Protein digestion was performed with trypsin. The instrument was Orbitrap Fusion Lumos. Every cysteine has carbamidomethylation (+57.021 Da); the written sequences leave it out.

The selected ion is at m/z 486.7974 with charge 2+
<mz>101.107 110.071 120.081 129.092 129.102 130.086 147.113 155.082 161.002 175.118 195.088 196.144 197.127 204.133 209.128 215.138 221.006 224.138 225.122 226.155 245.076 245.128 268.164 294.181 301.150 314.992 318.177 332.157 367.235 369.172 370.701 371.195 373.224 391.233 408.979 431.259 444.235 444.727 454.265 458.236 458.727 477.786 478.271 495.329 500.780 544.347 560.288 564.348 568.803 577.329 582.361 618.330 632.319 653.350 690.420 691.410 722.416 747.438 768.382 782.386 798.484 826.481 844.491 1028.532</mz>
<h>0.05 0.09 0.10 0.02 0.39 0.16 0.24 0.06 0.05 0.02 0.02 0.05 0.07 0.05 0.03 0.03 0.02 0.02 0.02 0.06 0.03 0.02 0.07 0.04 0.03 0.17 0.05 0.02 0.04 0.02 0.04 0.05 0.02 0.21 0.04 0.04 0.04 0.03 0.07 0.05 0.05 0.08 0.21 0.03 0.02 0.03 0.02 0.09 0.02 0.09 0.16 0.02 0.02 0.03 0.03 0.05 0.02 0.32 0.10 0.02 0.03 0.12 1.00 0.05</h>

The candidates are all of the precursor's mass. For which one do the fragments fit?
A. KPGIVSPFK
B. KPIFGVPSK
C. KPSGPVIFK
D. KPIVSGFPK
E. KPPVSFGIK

A (KPGIVSPFK). In terms of matched b and y ions, the counts are 11 for A, 5 for B, 6 for C, 7 for D and 5 for E.

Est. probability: 99%
Annotation: y(1) 147.113, y(2) 294.181, y(3) 391.233, y(5) 577.329, y(6) 690.420, y(7) 747.438, y(8) 844.491, b(2) 226.155, b(5) 495.329, b(6) 582.361, b(8) 826.481, y(1)-H2O 129.102, y(1)-NH3 130.086, y(3)-H2O 373.224, b(2)-NH3 209.128, b(6)-H2O 564.348, a(1) 101.107, a(8) 798.484, precursor-H2O 2+ 477.786, internal PG 155.082, internal PF 245.128, internal PGI 268.164, internal PGIV 367.235, internal PGIVS 454.265, immonium F 120.081